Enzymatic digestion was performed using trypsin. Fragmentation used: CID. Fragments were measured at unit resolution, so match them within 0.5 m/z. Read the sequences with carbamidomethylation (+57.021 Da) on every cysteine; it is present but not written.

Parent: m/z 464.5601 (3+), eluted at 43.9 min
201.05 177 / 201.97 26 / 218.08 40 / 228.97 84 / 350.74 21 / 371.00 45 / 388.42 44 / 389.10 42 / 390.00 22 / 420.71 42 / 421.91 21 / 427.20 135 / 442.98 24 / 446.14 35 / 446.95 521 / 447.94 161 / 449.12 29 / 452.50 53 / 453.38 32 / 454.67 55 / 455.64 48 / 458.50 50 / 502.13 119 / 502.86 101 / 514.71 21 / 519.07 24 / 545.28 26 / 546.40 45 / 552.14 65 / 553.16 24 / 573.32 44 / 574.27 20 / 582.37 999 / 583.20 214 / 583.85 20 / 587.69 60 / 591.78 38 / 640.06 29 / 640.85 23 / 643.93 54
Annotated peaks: y10^2 at 582.37 | a2 or y2-17 at 201.05 | y9^2 or b8^2 at 502.13 | b2 at 228.97 | b4 at 552.14 | b3 at 389.10 | y2 at 218.08 | b4 isotope at 553.16
Assignment: N[+0.9840]ICYVITHGDAK [confident, 98%]
Modifications: deamidation on N1
Formula: C60H94N16O20S
Precursor mass error: +2.4 ppm
Backbone bonds with an ion: 4 of 11
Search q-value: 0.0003
Neutral mass: 1390.658 Da